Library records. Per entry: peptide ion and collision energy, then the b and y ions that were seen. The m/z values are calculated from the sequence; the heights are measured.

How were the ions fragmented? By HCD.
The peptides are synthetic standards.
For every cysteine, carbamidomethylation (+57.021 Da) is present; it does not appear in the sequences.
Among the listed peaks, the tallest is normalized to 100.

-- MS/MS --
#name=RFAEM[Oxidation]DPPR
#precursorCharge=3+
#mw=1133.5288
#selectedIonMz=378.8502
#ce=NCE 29
peak_mz & RA [%] & Ion \\
175.12 & 24 & y1 \\
185.12 & 10 & y3²⁺ \\
252.63 & 1 & b4²⁺ \\
272.17 & 26 & y2 \\
304.18 & 8 & b2 \\
326.15 & 2 & b5²⁺ \\
369.22 & 100 & y3 \\
375.21 & 34 & b3 \\
484.25 & 6 & y4 \\
504.26 & 56 & b4 \\
631.29 & 1 & y5 \\
651.29 & 4 & b5 \\
766.32 & 3 & b6 \\

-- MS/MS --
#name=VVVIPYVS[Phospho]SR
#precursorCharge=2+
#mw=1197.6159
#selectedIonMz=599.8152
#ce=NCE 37
peak_mz & RA [%] & Ion \\
175.12 & 13 & y1 \\
199.14 & 100 & b2 \\
298.21 & 42 & b3 \\
394.67 & 2 & y6²⁺ \\
788.33 & 16 & y6 \\
901.42 & 2 & y7 \\
1000.49 & 3 & y8 \\
1099.55 & 1 & y9 \\

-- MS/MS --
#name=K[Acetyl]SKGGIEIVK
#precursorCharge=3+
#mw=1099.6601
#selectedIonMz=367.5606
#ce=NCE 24
peak_mz & RA [%] & Ion \\
147.11 & 79 & y1 \\
180.14 & 3 & y3²⁺ \\
246.18 & 51 & y2 \\
250.65 & 11 & b5²⁺ \\
258.14 & 11 & b2 \\
301.20 & 3 & y5²⁺ \\
307.19 & 10 & b6²⁺ \\
358.22 & 4 & y7²⁺ \\
359.27 & 45 & y3 \\
371.71 & 34 & b7²⁺ \\
422.27 & 13 & y8²⁺ \\
428.25 & 10 & b8²⁺ \\
443.26 & 5 & b4 \\
465.78 & 60 & y9²⁺ \\
488.31 & 100 & y4 \\
500.28 & 65 & b5 \\
601.39 & 3 & y5 \\
613.37 & 49 & b6 \\
715.43 & 30 & y7 \\
742.41 & 47 & b7 \\
855.49 & 21 & b8 \\

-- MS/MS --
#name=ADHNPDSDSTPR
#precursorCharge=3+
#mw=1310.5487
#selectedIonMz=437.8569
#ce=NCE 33
peak_mz & RA [%] & Ion \\
136.59 & 4 & y2²⁺ \\
175.12 & 24 & y1 \\
268.12 & 2 & b5²⁺ \\
272.17 & 67 & y2 \\
324.13 & 30 & b3 \\
325.63 & 14 & b6²⁺ \\
369.15 & 5 & b7²⁺ \\
373.22 & 27 & y3 \\
438.17 & 85 & b4 \\
460.25 & 100 & y4 \\
535.23 & 5 & b5 \\
575.28 & 40 & y5 \\
650.25 & 9 & b6 \\
662.31 & 47 & y6 \\
737.28 & 3 & b7 \\
777.34 & 4 & y7 \\
852.31 & 3 & b8 \\
874.39 & 3 & y8 \\

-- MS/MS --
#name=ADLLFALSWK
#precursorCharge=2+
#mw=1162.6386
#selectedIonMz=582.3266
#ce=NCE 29
peak_mz & RA [%] & Ion \\
147.11 & 11 & y1 \\
187.07 & 13 & b2 \\
300.16 & 53 & b3 \\
333.19 & 12 & y2 \\
413.24 & 7 & b4 \\
420.22 & 20 & y3 \\
489.29 & 2 & y8²⁺ \\
533.31 & 15 & y4 \\
604.35 & 32 & y5 \\
751.41 & 100 & y6 \\
864.50 & 55 & y7 \\
977.58 & 16 & y8 \\
1092.61 & 6 & y9 \\

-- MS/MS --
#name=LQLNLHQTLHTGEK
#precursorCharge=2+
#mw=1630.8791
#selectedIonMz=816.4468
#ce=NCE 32
peak_mz & RA [%] & Ion \\
147.11 & 13 & y1 \\
242.15 & 100 & b2 \\
276.16 & 4 & y2 \\
333.18 & 29 & y3 \\
355.23 & 16 & b3 \\
434.22 & 47 & y4 \\
469.28 & 18 & b4 \\
525.77 & 13 & y9²⁺ \\
571.28 & 35 & y5 \\
582.36 & 9 & b5 \\
599.84 & 3 & b10²⁺ \\
639.33 & 13 & y11²⁺ \\
650.36 & 2 & b11²⁺ \\
678.87 & 5 & b12²⁺ \\
684.37 & 13 & y6 \\
695.88 & 27 & y12²⁺ \\
719.42 & 14 & b6 \\
743.39 & 13 & b13²⁺ \\
759.90 & 5 & y13²⁺ \\
785.42 & 25 & y7 \\
847.48 & 9 & b7 \\
913.47 & 24 & y8 \\
948.53 & 6 & b8 \\
1050.53 & 44 & y9 \\
1061.61 & 7 & b9 \\
1163.62 & 13 & y10 \\
1198.67 & 5 & b10 \\
1277.66 & 16 & y11 \\
1299.72 & 2 & b11 \\
1390.74 & 16 & y12 \\

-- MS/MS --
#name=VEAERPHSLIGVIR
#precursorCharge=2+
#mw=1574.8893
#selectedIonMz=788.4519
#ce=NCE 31
peak_mz & RA [%] & Ion \\
175.12 & 60 & y1 \\
229.12 & 17 & b2 \\
288.20 & 8 & y2 \\
300.16 & 10 & b3 \\
387.27 & 2 & y3 \\
410.21 & 4 & b7²⁺ \\
429.20 & 4 & b4 \\
444.29 & 10 & y4 \\
447.78 & 4 & y8²⁺ \\
453.73 & 13 & b8²⁺ \\
510.27 & 13 & b9²⁺ \\
566.81 & 6 & b10²⁺ \\
574.36 & 40 & y10²⁺ \\
585.30 & 40 & b5 \\
595.32 & 35 & b11²⁺ \\
638.88 & 2 & y11²⁺ \\
644.85 & 17 & b12²⁺ \\
670.46 & 6 & y6 \\
674.40 & 100 & y12²⁺ \\
701.40 & 4 & b13²⁺ \\
757.49 & 17 & y7 \\
819.41 & 6 & b7 \\
894.55 & 8 & y8 \\
906.44 & 2 & b8 \\
991.60 & 85 & y9 \\
1019.53 & 6 & b9 \\
1132.61 & 6 & b10 \\
1189.63 & 4 & b11 \\
1288.70 & 8 & b12 \\
1401.78 & 12 & b13 \\

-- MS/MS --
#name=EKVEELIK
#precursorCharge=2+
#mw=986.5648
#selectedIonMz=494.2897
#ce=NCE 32
peak_mz & RA [%] & Ion \\
147.11 & 100 & y1 \\
258.14 & 8 & b2 \\
260.20 & 42 & y2 \\
357.21 & 5 & b3 \\
373.28 & 13 & y3 \\
429.77 & 17 & y7²⁺ \\
502.32 & 19 & y4 \\
615.30 & 4 & b5 \\
631.37 & 55 & y5 \\
728.38 & 6 & b6 \\
730.43 & 87 & y6 \\